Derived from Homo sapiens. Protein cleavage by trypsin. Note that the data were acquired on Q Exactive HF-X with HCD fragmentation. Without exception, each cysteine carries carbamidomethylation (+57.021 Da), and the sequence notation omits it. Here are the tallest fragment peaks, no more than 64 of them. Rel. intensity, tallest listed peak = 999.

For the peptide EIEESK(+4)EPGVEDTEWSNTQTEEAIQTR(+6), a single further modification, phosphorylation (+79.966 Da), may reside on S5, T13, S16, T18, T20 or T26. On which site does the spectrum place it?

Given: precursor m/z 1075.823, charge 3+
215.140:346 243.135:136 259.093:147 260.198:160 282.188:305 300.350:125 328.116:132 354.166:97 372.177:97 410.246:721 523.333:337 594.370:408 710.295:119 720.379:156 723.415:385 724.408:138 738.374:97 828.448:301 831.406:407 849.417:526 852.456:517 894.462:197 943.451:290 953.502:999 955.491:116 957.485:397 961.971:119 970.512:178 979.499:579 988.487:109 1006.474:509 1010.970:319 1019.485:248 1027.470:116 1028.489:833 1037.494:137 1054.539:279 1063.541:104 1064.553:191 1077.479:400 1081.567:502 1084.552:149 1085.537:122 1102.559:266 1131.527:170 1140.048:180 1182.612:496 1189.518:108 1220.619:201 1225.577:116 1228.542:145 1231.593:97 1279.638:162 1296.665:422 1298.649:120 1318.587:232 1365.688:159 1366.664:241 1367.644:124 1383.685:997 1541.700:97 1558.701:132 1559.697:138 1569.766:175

The modification sits at T13, so the peptide is EIEESK(+4)EPGVEDT(ph)EWSNTQTEEAIQTR(+6). It is T13, and not S16, that fits y12 at 1383.685 and y13 at 1569.766. Localization to T13 is in line with y10 at 1182.612, y11 at 1296.665 and y12 at 1383.685; localization to T18 is not. Localization to T13 is in line with y8 at 953.502, y9 at 1081.567 and y12 at 1383.685; localization to T20 is not.

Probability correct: 98%
Peaks accounted for: a2 (215.140); b2 (243.135); internal-EE (259.093); y2 (282.188); b3-18 (354.166); b3 (372.177); y3 (410.246); y4 (523.333); y5 (594.370); b6 (720.379); y6 (723.415); b7-18 (831.406); b7 (849.417); y7 (852.456); y8 (953.502); y9-18 (1063.541); y9 (1081.567); b10-18 (1084.552); b10-17 (1085.537); b10 (1102.559); y10 (1182.612); b11 (1231.593); y11-17 (1279.638); y11 (1296.665); y12-18 (1365.688); y12-17 (1366.664); y12 (1383.685); b14-98 (1558.701); b14-98 M+1 (1559.697); y13 (1569.766)